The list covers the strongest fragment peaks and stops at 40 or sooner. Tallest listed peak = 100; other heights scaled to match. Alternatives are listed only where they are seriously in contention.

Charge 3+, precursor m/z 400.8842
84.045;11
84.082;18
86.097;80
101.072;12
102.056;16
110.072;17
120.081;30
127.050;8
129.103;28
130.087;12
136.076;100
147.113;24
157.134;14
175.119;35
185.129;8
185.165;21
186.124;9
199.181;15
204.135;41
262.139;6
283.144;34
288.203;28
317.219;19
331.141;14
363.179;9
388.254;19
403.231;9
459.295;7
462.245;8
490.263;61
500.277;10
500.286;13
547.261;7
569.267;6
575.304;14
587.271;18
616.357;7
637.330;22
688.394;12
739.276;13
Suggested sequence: NIH(+57.02)VYEAIGK
Confidence in the match: long shot
Lower-ranked matches: (+57.02)-NIHVYEAIGK (long shot); NIHVYE(+57.02)AIGK (long shot)
The fragments leave the site open.
Peak annotations under the best match:
84.045 → immonium E-H2O
84.082 → immonium K-NH3
86.097 → immonium L/I
102.056 → immonium E
110.072 → immonium H
129.103 → y1-H2O+
130.087 → y1-NH3+
136.076 → immonium Y
147.113 → y1+
157.134 → int(AI-CO)
185.129 → int(AI)
186.124 → y2-H2O+
204.135 → y2+
317.219 → y3+
388.254 → y4+
490.263 → b8-H2O++
500.277 → y5-NH3+

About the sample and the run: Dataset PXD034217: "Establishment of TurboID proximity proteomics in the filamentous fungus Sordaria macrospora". The sample was taken from Sordaria macrospora. Experimental condition: material: mycelium; medium: Sordaria Westergaard's medium with 50 nM biotin and 40 mg/L arginine; time: 4 days growth; treatment: biotin boost 10 µM, 30 min; extract: biotin affinity purification (Strep-Tactin). Digestion of the proteins employed trypsin. Tandem mass spectra were obtained on Q Exactive HF. Peaks come from MaxQuant's processed lists, in which most multiply charged fragments are given as 1+.